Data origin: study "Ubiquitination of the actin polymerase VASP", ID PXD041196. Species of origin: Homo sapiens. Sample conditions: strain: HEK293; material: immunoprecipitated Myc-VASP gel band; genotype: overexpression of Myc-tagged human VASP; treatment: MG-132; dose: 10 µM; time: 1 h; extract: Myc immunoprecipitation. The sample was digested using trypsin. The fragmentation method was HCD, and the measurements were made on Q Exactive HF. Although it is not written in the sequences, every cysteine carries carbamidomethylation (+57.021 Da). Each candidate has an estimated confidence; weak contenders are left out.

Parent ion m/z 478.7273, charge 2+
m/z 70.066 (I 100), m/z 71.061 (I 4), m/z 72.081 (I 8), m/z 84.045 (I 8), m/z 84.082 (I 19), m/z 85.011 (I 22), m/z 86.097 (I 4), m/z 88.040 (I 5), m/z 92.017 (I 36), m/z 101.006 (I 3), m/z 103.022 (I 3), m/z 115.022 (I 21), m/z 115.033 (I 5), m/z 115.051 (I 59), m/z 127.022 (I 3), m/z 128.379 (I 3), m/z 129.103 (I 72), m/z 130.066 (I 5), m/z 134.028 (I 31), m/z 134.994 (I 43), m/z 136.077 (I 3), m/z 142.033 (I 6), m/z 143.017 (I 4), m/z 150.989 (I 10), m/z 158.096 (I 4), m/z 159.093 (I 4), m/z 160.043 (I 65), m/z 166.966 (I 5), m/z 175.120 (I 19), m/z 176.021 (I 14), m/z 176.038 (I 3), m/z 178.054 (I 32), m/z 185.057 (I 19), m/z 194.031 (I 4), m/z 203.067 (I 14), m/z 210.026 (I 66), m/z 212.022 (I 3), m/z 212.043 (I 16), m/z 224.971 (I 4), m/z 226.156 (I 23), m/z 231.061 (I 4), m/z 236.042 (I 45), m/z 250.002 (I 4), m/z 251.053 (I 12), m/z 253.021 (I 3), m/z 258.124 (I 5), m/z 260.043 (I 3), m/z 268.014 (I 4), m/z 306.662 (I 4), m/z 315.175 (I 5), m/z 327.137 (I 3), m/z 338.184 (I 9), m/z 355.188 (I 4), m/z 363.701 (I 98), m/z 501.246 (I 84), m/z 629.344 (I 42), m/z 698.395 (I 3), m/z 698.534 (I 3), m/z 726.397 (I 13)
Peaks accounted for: y1 175.12 | y2 338.18 | y3 501.25 | y4 629.34 | y4^2 315.18 | y5 726.40 | y5^2 363.70 | b2 231.06 | y4-17^2 306.66 | y5-17^2 355.19 | a1 88.04 | a2 203.07 | P immonium 70.07 | K-17 immonium 84.08 | Y immonium 136.08
Best hit: DDPKYYR (prob. 0.95)
Elemental formula: C43H61N11O14; Monoisotopic mass: 955.4399 Da; Error: +0.1 ppm; Explained intensity: 38%; Cleavages seen: 5 of 6; From protein: RNA-binding protein 25 (RBM25, P49756); Location: 508-514; Organism: Homo sapiens; Order not fixed by the main ion series: none